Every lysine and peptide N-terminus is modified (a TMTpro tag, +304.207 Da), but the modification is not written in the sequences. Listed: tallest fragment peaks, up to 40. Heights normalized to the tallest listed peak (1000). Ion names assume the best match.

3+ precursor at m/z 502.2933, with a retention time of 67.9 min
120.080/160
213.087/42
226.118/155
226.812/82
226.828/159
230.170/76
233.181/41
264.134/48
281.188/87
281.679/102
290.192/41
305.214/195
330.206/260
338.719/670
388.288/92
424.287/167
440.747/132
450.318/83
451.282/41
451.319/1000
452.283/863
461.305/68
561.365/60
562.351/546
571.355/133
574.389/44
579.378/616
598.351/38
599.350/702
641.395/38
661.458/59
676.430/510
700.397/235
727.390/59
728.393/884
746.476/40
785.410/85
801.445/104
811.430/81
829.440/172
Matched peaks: 451.319 -> y1 +K; 579.378 -> y2 +Q; 290.192 -> y2^2; 676.430 -> y3 +P; 338.719 -> y3^2; 452.283 -> b1 +F; 599.350 -> b2 +F; 728.393 -> b3 +E; 829.440 -> b4 +T; 561.365 -> y2-18; 562.351 -> y2-17; 281.679 -> y2-17^2; 330.206 -> y3-17^2; 811.430 -> b4-18; 424.287 -> a1; 571.355 -> a2; 700.397 -> a3; 801.445 -> a4; 226.118 -> internal PQ; 120.080 -> immonium F; 305.214 -> cleaved tag
Possible identities:
- FFETPQK: 99%
Mods: only the fixed ones
Theoretical neutral mass: 1503.8583 Da
Bonds covered: 6 of 6
Protein match: Mannose-6-phosphate isomerase (manA, Q6MJ64)
Location: 330-336
Taxon: Bdellovibrio bacteriovorus
Neutral mass: 1503.858 Da
Order taken from the database: none

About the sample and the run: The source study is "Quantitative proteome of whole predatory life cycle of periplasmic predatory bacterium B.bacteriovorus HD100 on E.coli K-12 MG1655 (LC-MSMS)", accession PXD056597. Taxonomy: Bdellovibrio bacteriovorus HD100. Conditions of this sample: strain: HD100 and K-12 MG1655; material: cell pellet; genotype: wild type; medium: Ca/HEPES buffer. Digestion was done with trypsin. Spectra from Orbitrap Fusion Lumos.